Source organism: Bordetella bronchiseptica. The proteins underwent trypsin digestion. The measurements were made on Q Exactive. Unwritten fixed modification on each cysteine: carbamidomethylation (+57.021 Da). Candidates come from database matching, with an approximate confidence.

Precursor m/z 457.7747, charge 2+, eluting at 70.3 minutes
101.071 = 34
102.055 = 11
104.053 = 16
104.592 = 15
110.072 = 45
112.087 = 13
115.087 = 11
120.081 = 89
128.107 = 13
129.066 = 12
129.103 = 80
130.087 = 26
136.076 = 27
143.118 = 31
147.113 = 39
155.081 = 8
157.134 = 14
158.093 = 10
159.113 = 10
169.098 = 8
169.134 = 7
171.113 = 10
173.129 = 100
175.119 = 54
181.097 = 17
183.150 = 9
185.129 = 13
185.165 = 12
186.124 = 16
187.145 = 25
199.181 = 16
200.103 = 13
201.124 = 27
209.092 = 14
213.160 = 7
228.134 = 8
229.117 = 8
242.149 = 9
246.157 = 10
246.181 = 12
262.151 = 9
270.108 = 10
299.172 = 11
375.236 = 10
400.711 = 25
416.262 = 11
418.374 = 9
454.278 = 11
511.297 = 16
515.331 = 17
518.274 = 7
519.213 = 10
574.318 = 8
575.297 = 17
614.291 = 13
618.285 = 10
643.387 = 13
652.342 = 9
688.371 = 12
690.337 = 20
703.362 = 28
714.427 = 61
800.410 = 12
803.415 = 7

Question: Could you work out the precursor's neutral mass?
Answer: It comes to 913.535 Da, via (m/z − 1.00728) × 2.

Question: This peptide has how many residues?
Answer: Peptide length = 8 residues.

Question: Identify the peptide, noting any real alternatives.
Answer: TVAQVLQR
Certainty: high, 99%

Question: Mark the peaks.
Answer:
173.129 a2
714.427 y6
175.119 y1
101.071 Q immonium
201.124 b2
515.331 y4
112.087 R-NH3 immonium
643.387 y5
299.172 int. VAQ
416.262 y3
158.093 y1-NH3

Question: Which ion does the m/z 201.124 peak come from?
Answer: Identity of m/z 201.124: b2 - the first 2 residues (TV), charge 1+.

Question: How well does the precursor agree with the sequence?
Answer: We calculate m/z 457.7745, so the error is +0.4 ppm.